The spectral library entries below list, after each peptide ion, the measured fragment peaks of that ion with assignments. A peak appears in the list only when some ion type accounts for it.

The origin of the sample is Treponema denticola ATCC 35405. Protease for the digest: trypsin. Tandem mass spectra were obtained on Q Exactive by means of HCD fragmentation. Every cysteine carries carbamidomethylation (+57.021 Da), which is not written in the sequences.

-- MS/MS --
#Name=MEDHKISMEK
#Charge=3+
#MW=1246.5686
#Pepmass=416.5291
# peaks
129.102|100 [y1-H2O] 130.086|27 [y1-NH3]
147.113|28 [y1] 233.096|7 [a2]
258.145|15 [y2-H2O] 261.091|4 [b2]
276.155|8 [y2] 364.125|8 [internal-EDH-H2O]
382.136|5 [internal-EDH] 407.196|5 [y3]
436.737|6 [y7 2+] 494.227|12 [y4]
607.313|7 [y5] 735.409|7 [y6]
Confidence in the match: high

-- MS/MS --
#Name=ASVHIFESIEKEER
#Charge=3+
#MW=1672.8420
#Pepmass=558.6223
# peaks
120.081|56 [imm. F] 158.093|17 [y1-NH3]
159.077|16 [b2] 173.129|24 [internal-SI-CO]
175.119|92 [y1] 201.124|49 [internal-SI]
223.156|78 [internal-HI-CO] 237.135|22 [internal-VH]
240.134|61 [b3-H2O] 251.150|40 [internal-HI]
304.162|76 [y2] 367.208|28 [a4]
395.204|52 [b4] 433.205|52 [y3]
472.911|16 [y11 3+] 508.290|37 [b5]
561.299|83 [y4] 672.329|26 [y5-H2O]
690.342|100 [y5] 803.434|22 [y6]
890.458|42 [y7] 1019.498|29 [y8]
1166.570|52 [y9]
Confidence in the match: high

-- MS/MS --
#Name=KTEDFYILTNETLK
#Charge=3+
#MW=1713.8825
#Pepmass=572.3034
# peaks
120.081|38 [imm. F] 129.102|93 [y1-H2O]
130.086|22 [y1-NH3] 136.076|100 [imm. Y]
147.113|35 [y1] 187.145|10 [internal-LT-CO]
197.129|9 [internal-LT-H2O] 215.139|12 [internal-LT]
216.098|16 [internal-TN] 242.185|9 [y2-H2O]
244.093|14 [internal-NE] 260.197|13 [y2]
327.131|14 [internal-TNE-H2O] 345.140|16 [internal-TNE]
361.244|17 [y3] 474.227|10 [b4]
604.337|12 [y5] 621.290|22 [b5]
705.379|33 [y6] 756.353|9 [a6]
784.350|23 [b6] 818.466|22 [y7]
897.428|8 [b7]
Confidence in the match: high

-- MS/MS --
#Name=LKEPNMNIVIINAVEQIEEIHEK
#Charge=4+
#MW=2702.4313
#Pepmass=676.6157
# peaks
129.102|100 [y1-H2O] 147.113|22 [y1]
242.186|18 [b2] 258.144|18 [y2-H2O]
285.155|36 [internal-NAV] 299.172|44 [internal-INA]
341.219|26 [internal-IIN] 353.219|17 [b3-H2O]
413.214|73 [y3] 414.211|23 [b7 2+]
457.188|22 [internal-PNMN] 526.300|26 [y4]
655.342|26 [y5] 784.384|38 [y6]
827.405|35 [b7] 897.470|27 [y7]
940.492|22 [b8] 1008.492|23 [y8-NH3]
1025.523|17 [y8] 1154.569|46 [y9]
1253.638|17 [y10]
Confidence in the match: high

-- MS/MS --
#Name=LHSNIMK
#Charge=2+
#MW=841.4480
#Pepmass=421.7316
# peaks
129.102|100 [y1-H2O] 130.086|53 [y1-NH3]
147.113|53 [y1] 202.082|42 [internal-SN]
223.156|20 [a2] 225.099|15 [internal-HS]
251.150|56 [b2] 278.154|27 [y2]
315.167|26 [internal-SNI] 321.131|7 [internal-HSN-H2O]
338.184|8 [b3] 339.142|14 [internal-HSN]
356.184|10 [y6-H2O 2+] 365.190|21 [y6 2+]
424.231|15 [a4] 434.215|19 [b4-H2O]
452.225|44 [b4] 592.314|25 [y5]
Confidence in the match: high

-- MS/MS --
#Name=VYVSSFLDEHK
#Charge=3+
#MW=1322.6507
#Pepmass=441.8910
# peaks
120.081|82 [imm. F] 129.102|33 [y1-H2O]
130.086|13 [y1-NH3] 136.076|100 [imm. Y]
147.113|23 [y1] 159.113|6 [internal-VS-CO]
187.108|6 [internal-VS] 207.113|8 [y3 2+]
235.144|43 [a2] 245.077|4 [internal-DE]
249.098|6 [internal-EH-H2O] 263.139|12 [b2]
266.162|11 [y2-H2O] 267.109|7 [internal-EH]
284.172|17 [y2] 382.136|4 [internal-DEH]
395.203|7 [y3-H2O] 413.215|5 [y3]
528.241|9 [y4] 641.326|8 [y5]
875.427|4 [y7] 962.459|7 [y8]
Confidence in the match: high